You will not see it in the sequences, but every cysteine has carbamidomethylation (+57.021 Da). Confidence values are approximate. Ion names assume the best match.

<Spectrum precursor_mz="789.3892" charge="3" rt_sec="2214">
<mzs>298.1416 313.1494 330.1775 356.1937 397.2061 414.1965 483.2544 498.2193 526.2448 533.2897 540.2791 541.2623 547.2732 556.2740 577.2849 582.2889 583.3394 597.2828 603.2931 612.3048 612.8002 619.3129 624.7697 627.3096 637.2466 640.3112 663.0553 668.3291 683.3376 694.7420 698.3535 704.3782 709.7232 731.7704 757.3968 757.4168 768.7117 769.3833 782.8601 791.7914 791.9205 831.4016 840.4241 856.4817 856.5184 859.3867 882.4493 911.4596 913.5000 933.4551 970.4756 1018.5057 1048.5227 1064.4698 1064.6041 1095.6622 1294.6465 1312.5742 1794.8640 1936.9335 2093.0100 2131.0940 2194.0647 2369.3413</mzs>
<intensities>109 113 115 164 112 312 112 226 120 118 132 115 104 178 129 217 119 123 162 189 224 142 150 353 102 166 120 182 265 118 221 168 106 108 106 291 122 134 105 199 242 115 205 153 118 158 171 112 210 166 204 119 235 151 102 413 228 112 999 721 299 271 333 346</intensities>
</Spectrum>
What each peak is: 757.4168 [y7], 856.4817 [y8], 913.5000 [y9], 933.4551 [y18++], 1936.9335 [y19], 1018.5057 [y20++], 2093.0100 [y21], 2194.0647 [y22], 313.1494 [b4-H2O], 483.2544 [b6-H2O]
Ranked matches:
1. TATGVAATQDGM(+15.99)VAYGVGGALFHR	90%
Modified residues: oxidation on M12
Elemental formula: C102H160N30O33S
Calculated monoisotopic mass: 2365.1485 Da
Share of listed intensity explained: 20%
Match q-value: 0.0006
Protein match: TonB-dependent receptor (CCNA_03248, A0A0H3CB68)
Species: Caulobacter vibrioides
Precursor neutral mass: 2365.146 Da
Order taken from the database: T1-A2, A7-Y15, G18-R24

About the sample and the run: Sample source (organism): Caulobacter vibrioides NA1000. Conditions of this sample: strain: NA1000; material: whole cells. Proteolysis was carried out with trypsin. MS used: timsTOF Pro.